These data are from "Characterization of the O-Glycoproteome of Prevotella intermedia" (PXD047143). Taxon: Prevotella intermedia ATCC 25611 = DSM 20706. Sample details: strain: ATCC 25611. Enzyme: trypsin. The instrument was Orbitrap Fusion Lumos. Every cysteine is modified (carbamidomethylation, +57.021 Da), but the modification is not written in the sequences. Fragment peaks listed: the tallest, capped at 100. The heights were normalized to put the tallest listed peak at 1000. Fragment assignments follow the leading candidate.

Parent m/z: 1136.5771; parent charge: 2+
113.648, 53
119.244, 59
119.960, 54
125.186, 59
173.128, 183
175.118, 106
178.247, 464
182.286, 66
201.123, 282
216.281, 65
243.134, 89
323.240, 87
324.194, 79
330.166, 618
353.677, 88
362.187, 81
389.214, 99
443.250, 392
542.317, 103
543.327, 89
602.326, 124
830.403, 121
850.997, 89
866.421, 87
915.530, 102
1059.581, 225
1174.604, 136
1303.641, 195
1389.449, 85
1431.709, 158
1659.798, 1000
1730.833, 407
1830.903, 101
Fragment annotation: {"175.118": "y1", "389.214": "y3", "602.326": "y5", "915.530": "y8", "1059.581": "y10", "1174.604": "y11", "1303.641": "y12", "1431.709": "y13", "1659.798": "y15", "830.403": "y15++", "1730.833": "y16", "201.123": "b2", "330.166": "b3", "443.250": "b4", "542.317": "b5", "173.128": "a2", "243.134": "int(LE)"}
Call: SLELVAPMQEDGSSLLNVVDR - very high
Theoretical neutral mass: 2271.1417 Da
Explained intensity: 73%
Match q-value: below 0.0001
Protein match: DNA mismatch repair protein MutS (mutS, A0AAD1BGT8)
Protein positions: 324-344
Taxon: Prevotella intermedia
Measured neutral mass: 2271.140 Da
Order not shown by the fragments: S1-L2, P7-M8, G12-S13, S14-L16, N17-V18, V19-D20